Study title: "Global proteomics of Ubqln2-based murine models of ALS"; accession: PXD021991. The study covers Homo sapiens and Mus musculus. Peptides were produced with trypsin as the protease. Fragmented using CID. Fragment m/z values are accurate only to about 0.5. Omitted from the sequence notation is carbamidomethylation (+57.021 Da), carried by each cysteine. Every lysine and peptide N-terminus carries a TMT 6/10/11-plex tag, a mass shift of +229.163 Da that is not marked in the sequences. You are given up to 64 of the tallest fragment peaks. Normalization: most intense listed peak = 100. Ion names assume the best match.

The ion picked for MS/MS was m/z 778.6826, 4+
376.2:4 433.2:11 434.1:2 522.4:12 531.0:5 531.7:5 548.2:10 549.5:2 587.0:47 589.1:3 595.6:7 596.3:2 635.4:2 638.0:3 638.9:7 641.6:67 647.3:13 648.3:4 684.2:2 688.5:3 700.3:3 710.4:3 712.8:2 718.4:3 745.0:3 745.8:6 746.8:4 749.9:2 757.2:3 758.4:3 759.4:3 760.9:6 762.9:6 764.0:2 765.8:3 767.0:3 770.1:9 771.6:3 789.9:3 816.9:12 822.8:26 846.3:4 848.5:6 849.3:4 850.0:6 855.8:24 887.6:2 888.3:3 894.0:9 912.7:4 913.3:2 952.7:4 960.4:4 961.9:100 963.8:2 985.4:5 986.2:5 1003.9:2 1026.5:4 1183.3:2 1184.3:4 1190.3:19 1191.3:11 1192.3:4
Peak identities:
m/z 376.2: y1
m/z 433.2: y2
m/z 548.2: y3
m/z 647.3: y4
m/z 848.5: y12++
m/z 961.9: y14++
m/z 641.6: y14+++
m/z 822.8: y19+++
m/z 846.3: b6
m/z 960.4: b7
m/z 1190.3: b9
m/z 816.9: y19-H2O+++
m/z 434.1: y2 isotope
m/z 648.3: y4 isotope
m/z 1191.3: b9 isotope
Assignment: TEVSEANTEPEPVKPEGLVVN(deam)GK
ID confidence: 98%
Cleavages seen: 9 of 22 | Protein match: Beta-adducin (Add2, Q9QYB8) | Residues: 629-651 | Residues the ladder does not order: T1-S4, E5-A6, T8-E9, P10-E11, P12-V19